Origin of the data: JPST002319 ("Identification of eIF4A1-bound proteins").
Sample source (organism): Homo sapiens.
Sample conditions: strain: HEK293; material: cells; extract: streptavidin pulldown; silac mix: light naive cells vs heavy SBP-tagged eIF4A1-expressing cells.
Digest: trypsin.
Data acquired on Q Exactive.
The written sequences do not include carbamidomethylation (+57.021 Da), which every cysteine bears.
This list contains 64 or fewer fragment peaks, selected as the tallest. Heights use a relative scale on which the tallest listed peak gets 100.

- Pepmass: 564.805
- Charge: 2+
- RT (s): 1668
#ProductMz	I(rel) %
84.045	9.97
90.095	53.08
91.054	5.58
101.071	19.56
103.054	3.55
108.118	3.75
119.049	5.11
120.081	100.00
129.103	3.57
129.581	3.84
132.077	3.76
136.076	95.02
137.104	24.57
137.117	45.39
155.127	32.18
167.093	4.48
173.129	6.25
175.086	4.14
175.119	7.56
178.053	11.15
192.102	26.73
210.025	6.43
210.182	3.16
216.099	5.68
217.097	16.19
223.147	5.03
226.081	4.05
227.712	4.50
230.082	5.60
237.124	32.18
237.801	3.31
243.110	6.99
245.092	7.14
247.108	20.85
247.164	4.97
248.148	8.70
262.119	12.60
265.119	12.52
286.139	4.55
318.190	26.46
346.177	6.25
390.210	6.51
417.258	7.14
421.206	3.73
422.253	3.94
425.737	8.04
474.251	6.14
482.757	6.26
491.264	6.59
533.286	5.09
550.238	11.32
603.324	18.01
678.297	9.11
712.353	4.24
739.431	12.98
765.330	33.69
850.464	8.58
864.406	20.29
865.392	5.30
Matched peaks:
155.127,y1 +K(+8)
318.190,y2 +Y
417.258,y3 +V
603.324,y5 +GE
739.431,y6 +K(+8)
262.119,b2 +FN
712.353,b6
137.117,y1-H2O
850.464,y7-NH3
425.737,y7-NH3 2+
482.757,y8-NH3 2+
245.092,b2-NH3
243.110,NQ internal
286.139,GEV internal
84.045,Imm-E-H2O
101.071,Imm-Q
120.081,Imm-F
136.076,Imm-Y
Proposed peptides:
1. FNQK(+8)GEVYK(+8) (secure, 99%)
Formula: C39[13C]12H77N9[15N]4O15
Calculated mass: 1127.5946 Da
Matched intensity: 50%
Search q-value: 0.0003
Species: Homo sapiens
Observed mass: 1127.595 Da